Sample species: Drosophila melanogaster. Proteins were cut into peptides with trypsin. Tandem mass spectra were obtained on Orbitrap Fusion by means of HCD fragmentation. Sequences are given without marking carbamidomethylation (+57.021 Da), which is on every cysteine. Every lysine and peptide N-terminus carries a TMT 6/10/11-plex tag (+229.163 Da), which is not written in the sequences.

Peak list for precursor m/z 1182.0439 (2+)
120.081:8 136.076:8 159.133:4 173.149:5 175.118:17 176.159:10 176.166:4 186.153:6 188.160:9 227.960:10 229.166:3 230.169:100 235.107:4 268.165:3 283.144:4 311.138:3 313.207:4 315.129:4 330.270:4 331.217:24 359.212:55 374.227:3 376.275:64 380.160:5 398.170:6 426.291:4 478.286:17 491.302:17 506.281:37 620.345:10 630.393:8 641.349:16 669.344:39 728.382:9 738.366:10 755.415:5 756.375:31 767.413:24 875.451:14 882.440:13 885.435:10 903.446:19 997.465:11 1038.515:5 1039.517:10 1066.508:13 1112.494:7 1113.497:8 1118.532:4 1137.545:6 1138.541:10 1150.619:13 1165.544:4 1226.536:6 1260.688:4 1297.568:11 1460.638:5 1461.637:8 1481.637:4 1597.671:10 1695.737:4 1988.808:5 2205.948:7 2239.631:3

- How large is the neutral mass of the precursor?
  2362.073 Da, found by subtracting 1.00728 from the m/z and multiplying the difference by 2.

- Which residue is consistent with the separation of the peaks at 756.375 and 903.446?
  Here the gap is 147.071, a match for phenylalanine (F) with its residue mass of 147.068.

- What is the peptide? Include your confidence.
  EFYSFYANDDDFEDK
Certainty: very strong, 99%

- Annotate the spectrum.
  tag ion at 230.169, y1 at 376.275, b1 at 359.212, b3 at 669.344, b2 at 506.281, b4 at 756.375, a1 at 331.217, y4 at 767.413, b5 at 903.446, y2 at 491.302, a2 at 478.286, a3 at 641.349, a5 at 875.451, b6 at 1066.508, y5 at 882.440, y6 at 997.465, y9 at 1297.568, b5-H2O at 885.435, y3 at 620.345, b4-H2O at 738.366, a4 at 728.382, y10 13C at 1461.637, immonium F at 120.081, immonium Y at 136.076, y7 13C at 1113.497, y7 at 1112.494, y8 at 1226.536, b7 at 1137.545, internal-FYS at 398.170, a6 at 1038.515, y10 at 1460.638, internal-FYS-H2O at 380.160, internal-FY-CO at 283.144, b10 at 1481.637, internal-SF at 235.107, internal-FY at 311.138

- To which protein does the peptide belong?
  RE17678p (TwdlP, Q9VBE1), residues 59 to 73.

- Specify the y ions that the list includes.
  y1, y2, y3, y4, y5, y6, y7, y8, y9 and y10.

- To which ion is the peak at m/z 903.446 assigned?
  m/z 903.446 is due to b5, that is, the first 5 residues (EFYSF), charge 1+.

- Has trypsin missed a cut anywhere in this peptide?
  None.